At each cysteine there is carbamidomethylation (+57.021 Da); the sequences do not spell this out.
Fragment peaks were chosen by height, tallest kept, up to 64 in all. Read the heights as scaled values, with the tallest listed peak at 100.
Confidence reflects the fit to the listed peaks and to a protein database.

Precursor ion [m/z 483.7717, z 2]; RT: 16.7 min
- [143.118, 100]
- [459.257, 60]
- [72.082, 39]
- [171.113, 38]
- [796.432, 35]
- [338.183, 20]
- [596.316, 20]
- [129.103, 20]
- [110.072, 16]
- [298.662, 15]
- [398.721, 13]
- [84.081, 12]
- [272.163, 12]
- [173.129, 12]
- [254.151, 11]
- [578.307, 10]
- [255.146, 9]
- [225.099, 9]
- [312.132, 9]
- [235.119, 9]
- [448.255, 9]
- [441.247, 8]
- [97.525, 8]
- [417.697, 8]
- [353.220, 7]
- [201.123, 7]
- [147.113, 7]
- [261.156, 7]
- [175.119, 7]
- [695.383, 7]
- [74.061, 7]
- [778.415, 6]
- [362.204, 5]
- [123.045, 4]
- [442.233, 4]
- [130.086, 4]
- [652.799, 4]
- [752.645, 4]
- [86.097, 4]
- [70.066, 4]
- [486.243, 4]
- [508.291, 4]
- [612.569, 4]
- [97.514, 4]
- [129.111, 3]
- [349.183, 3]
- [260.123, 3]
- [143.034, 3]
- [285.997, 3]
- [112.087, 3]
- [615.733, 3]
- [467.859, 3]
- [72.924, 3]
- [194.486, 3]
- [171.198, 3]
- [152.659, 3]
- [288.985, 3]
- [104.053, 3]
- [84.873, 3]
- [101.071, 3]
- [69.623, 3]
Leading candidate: AVTVHPTNK
Posterior probability: 0.99
Next best: none close
Calculated mass: 965.5294 Da
Intensity explained: 80%
Backbone bonds with an ion: 8 of 8
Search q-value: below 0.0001
Stretches of unproven order: none
Ion assignments: 70.066 is immonium P | 72.082 is immonium V | 74.061 is immonium T | 84.081 is immonium K-NH3 | 110.072 is immonium H | 129.103 is y1-H2O | 130.086 is y1-NH3 | 143.118 is a2 | 147.113 is y1 | 171.113 is b2 | 173.129 is internal VT-CO | 201.123 is internal VT | 235.119 is internal HP | 254.151 is b3-H2O | 261.156 is y2 | 272.163 is b3 | 298.662 is y5++ | 338.183 is internal TVH | 353.220 is b4-H2O | 362.204 is y3 | 398.721 is y7++ | 441.247 is y4-H2O | 442.233 is y4-NH3 | 448.255 is y8++ | 459.257 is y4 | 508.291 is b5 | 578.307 is y5-H2O | 596.316 is y5 | 695.383 is y6 | 778.415 is y7-H2O | 796.432 is y7

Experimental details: Sample source (organism): Arabidopsis thaliana. Conditions of this sample: material: seedlings, GFP immunoprecipitate. Protein digestion was performed with trypsin. Acquisition was done on Q Exactive Plus.